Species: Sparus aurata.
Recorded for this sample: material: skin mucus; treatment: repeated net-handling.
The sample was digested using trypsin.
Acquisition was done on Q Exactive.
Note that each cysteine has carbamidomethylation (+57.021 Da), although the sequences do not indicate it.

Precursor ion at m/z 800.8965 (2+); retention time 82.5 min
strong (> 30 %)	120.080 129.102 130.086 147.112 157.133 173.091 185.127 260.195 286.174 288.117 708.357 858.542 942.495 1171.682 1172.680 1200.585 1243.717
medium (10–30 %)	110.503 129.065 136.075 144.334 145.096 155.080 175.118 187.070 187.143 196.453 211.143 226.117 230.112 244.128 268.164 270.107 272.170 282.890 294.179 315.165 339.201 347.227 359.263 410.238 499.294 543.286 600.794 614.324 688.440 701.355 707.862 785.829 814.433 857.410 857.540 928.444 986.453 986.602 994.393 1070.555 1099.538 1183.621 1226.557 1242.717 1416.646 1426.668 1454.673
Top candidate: ADTLTLEERDYFK (prob. 99%)
Modified residues: none
Calculated mass: 1599.7781 Da
Mass error: +0.2 ppm
Cleavages seen: 8 of 12
Protein match: Septin 9b (SEPTIN9, A0A671V9H4)
Location: 448-460
Protein's organism: Sparus aurata
Order not fixed by the main ion series: A1-D2, E8-Y11
Assignments:
147.112	y1
294.179	y2
857.410	y6
986.453	y7
1099.538	y8
1200.585	y9
600.794	y9(2+)
707.862	y11(2+)
187.070	b2
288.117	b3
1454.673	b12
129.102	y1-H2O
130.086	y1-NH3
270.107	b3-H2O
1426.668	a12
120.080	immonium F
136.075	immonium Y